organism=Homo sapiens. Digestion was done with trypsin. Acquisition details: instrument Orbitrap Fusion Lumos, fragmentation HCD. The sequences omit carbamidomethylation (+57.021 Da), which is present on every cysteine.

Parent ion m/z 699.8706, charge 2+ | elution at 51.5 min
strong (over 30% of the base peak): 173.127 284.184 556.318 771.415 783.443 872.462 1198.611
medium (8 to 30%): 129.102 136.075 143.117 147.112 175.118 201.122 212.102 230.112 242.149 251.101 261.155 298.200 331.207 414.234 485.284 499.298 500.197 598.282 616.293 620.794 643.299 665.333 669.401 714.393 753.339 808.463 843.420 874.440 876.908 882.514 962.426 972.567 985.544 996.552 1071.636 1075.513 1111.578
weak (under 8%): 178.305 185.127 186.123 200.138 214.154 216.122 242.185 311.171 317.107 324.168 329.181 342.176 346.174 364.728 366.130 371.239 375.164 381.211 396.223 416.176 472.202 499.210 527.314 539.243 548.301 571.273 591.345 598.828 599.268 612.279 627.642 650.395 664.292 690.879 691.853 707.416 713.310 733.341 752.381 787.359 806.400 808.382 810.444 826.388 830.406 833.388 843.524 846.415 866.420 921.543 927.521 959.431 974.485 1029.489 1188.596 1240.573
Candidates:
1) SLSDNVNLPQGVR [99%]
Monoisotopic mass: 1397.7263 Da
Error: +0.3 ppm
Matched intensity: 40%
Bonds covered: 9 of 12
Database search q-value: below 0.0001
Species: Homo sapiens
Observed mass: 1397.727 Da
Marked peaks: y1 +R at 175.118, y3 +GV at 331.207, y5 +PQ at 556.318, y6 +L at 669.401, y7 +N at 783.443, y8 +V at 882.514, y9 +N at 996.552, y10 +D at 1111.578, y11 +S at 1198.611, b2 +SL at 201.122, b6 at 616.293, b8 +NL at 843.420, b5-18 at 499.210, b5-17 at 500.197, b6-18 at 598.282, b6-17 at 599.268, b7-17 at 713.310, b8-17 at 826.388, a2 at 173.127, internal SDN at 317.107, internal LPQG at 396.223, internal SDNV at 416.176
Likely interfering peptide: LATQLTGPVM[Oxidation]PVR/2 at m/z 699.89, with b2 at 185.127, y3 at 371.239, b4 at 414.234, b5 at 527.314, y6 at 714.393, y7 at 771.415, y8 at 872.462, y9 at 985.544